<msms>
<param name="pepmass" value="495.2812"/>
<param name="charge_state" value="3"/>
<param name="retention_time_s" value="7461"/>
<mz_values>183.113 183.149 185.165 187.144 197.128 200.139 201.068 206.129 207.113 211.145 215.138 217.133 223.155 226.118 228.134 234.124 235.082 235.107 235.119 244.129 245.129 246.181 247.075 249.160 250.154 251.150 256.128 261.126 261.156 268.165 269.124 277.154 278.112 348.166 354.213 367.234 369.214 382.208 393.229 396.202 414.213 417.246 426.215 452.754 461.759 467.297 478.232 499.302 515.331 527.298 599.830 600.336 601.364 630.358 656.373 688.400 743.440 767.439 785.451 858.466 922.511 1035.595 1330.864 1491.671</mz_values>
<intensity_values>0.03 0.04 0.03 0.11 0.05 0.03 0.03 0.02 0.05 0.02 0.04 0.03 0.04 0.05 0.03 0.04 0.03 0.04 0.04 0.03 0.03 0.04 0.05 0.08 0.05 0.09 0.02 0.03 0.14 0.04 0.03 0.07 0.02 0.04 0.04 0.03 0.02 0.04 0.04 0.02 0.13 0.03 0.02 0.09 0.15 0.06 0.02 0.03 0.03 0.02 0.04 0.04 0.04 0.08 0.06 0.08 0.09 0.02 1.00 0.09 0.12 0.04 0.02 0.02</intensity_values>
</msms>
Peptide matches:
* ATLYLHPSALIER 99%
Modifications: none
Elemental formula: C68H110N18O19
Calculated monoisotopic mass: 1482.8195 Da
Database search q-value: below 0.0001
Source protein: Metallo-beta-lactamase domain-containing protein (CT0187, Q8KFY3)
Residues: 82-94
Assigned peaks: {"187.144": "TL-CO internal", "197.128": "TL-H2O internal", "215.138": "TL internal", "223.155": "LH-CO internal", "235.119": "HP internal", "249.160": "LY-CO internal", "251.150": "LH internal", "256.128": "PSA internal", "268.165": "b3-H2O+", "277.154": "LY internal", "369.214": "PSAL internal", "393.229": "y7++", "414.213": "YLH internal", "417.246": "y3+", "452.754": "y8-H2O++", "461.759": "y8++", "527.298": "LYLH internal", "599.830": "y10++", "600.336": "y10++ isotope", "601.364": "y5+", "656.373": "y11++", "688.400": "y6+", "767.439": "y7-H2O+", "785.451": "y7+", "922.511": "y8+", "1035.595": "y9+"}
Looks chimeric with: MDIDNLLR, charge 2, m/z 495.26; its peaks: b2+ 247.075, y4+ 515.331, y5+ 630.358, y6+ 743.440, y7+ 858.466

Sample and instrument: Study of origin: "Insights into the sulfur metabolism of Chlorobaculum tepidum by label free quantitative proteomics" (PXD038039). The material is from Chlorobaculum tepidum TLS. Recorded for this sample: material: whole cell lysate; time: 40 hours post incubation. Protease for the digest: trypsin. Tandem mass spectra were obtained by HCD.